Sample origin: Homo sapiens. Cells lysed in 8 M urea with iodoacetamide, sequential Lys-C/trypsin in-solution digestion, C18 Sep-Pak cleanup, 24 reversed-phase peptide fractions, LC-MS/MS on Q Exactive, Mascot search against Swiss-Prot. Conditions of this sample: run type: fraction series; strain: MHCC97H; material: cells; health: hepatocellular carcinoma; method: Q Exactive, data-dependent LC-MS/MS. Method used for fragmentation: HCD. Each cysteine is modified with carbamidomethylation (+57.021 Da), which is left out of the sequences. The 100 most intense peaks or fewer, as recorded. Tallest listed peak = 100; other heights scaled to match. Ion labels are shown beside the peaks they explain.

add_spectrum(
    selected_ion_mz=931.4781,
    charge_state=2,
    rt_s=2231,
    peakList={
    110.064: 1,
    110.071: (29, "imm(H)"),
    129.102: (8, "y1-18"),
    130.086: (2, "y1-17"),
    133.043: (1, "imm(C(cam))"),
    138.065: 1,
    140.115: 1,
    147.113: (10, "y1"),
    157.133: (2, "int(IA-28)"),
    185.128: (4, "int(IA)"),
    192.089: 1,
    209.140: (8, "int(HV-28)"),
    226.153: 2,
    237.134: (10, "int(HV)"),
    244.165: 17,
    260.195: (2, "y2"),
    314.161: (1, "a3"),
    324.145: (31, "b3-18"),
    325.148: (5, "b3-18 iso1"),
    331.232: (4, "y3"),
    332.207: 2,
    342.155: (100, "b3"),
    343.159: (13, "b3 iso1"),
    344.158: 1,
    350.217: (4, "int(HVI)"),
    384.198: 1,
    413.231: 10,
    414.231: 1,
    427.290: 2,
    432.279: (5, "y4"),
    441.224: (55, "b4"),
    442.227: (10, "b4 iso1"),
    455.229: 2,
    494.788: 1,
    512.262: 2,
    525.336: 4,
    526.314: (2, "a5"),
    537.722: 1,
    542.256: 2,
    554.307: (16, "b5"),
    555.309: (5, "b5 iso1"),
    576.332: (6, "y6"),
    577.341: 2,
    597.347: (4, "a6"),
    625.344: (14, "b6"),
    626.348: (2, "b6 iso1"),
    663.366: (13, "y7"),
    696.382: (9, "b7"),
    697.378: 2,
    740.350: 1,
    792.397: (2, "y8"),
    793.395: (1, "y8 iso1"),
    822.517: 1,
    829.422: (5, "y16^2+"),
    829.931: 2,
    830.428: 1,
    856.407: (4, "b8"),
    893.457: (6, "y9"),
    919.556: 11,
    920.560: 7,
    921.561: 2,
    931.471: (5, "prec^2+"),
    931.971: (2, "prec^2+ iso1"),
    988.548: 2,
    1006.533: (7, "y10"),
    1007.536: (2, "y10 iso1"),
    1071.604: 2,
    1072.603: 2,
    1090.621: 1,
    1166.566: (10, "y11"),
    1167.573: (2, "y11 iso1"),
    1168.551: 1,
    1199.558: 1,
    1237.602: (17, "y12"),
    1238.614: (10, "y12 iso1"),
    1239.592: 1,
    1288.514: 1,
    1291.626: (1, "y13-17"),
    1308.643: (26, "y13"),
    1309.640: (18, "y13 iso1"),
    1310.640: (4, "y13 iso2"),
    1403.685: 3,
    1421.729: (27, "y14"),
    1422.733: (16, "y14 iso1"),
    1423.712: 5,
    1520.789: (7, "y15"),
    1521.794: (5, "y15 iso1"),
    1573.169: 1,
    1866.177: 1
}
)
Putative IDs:
* GFHVIAACLTESGSTALK (prob. 99%)
PTMs: only the fixed ones | Theoretical neutral mass: 1860.9404 Da | Explained intensity: 84% | Taxon: Homo sapiens | Observed mass: 1860.942 Da | Stretches of unproven order: G1-F2, G13-S14